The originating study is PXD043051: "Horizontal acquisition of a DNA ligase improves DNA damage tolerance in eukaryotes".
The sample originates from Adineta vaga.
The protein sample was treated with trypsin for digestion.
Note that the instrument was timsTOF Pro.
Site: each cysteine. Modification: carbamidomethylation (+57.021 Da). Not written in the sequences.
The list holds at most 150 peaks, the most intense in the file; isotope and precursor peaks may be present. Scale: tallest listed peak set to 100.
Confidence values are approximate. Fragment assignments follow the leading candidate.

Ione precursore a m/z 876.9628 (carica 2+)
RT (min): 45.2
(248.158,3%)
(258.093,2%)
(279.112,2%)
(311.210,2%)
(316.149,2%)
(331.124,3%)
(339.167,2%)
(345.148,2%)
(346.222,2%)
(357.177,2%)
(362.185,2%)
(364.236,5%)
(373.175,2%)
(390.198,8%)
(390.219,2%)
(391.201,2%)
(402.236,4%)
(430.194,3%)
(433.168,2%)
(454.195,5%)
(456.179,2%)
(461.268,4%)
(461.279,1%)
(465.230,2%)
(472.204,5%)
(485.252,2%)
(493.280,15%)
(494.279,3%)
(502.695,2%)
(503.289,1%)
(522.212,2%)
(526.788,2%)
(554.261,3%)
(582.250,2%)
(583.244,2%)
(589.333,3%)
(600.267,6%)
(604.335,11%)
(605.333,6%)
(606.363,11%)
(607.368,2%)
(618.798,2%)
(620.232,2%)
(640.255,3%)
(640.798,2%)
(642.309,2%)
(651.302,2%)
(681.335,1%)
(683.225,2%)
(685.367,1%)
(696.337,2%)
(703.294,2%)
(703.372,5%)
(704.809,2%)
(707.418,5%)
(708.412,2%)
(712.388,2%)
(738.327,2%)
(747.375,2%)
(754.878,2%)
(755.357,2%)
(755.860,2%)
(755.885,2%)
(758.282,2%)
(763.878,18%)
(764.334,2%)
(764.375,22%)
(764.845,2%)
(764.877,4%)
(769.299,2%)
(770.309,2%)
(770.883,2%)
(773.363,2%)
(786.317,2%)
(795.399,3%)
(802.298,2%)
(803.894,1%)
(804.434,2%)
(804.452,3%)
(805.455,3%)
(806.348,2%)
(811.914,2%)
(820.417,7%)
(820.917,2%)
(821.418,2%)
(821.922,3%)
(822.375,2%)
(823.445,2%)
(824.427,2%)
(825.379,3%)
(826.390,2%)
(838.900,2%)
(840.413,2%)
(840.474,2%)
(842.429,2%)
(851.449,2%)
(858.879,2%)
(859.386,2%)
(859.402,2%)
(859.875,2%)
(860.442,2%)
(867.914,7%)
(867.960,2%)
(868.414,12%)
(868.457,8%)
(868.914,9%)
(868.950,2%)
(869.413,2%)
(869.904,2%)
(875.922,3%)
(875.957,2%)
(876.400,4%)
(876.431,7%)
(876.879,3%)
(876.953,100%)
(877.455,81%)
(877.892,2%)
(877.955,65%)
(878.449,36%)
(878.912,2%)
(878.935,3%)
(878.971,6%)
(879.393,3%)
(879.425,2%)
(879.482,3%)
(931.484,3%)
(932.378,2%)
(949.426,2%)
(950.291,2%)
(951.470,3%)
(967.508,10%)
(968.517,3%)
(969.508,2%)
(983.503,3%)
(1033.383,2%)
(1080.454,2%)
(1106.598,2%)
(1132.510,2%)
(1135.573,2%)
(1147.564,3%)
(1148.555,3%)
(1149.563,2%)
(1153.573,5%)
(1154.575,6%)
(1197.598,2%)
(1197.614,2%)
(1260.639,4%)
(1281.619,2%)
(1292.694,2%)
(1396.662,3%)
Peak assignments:
764.375: y(13)++ M+1
763.878: y(13)++
493.280: b(4)+
606.363: b(5)+
868.457: prec-NH3++
820.417: y(14)++
707.418: b(6)+
703.372: y(6)+
364.236: b(3)+
764.877: y(13)++ M+2
461.268: y(4)+
1260.639: y(11)+
821.922: y(14)++ M+3
589.333: y(5)+
494.279: b(4)+ M+1
248.158: y(2)+
951.470: b(8)+
795.399: b(14)-NH3++
1147.564: y(10)+
931.484: y(8)+
820.917: y(14)++ M+1
607.368: b(5)+ M+1
821.418: y(14)++ M+2
804.434: b(7)-H2O+
867.960: prec-H2O++
346.222: b(3)-H2O+
811.914: y(14)-NH3++
755.860: y(13)-NH3++ M+1
755.357: y(13)-NH3++
754.878: y(13)-H2O++
685.367: y(6)-H2O+
803.894: b(14)++
Candidates, best first: {"LLHELTDEVNQNVTK": "99%"}
Modified residues: none
Mass error: +3.2 ppm
Explained intensity: 21%
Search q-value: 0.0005
Precursor neutral mass: 1751.911 Da
Probably mixed in: QDIDQGEYTVTINEK (2+), giving b(3)+ 357.177, y(3)+ 390.198, b(4)+ 472.204, b(5)+ 600.267, y(7)+ 804.452, y(8)+ 967.508, y(10)+ 1153.573, y(12)+ 1396.662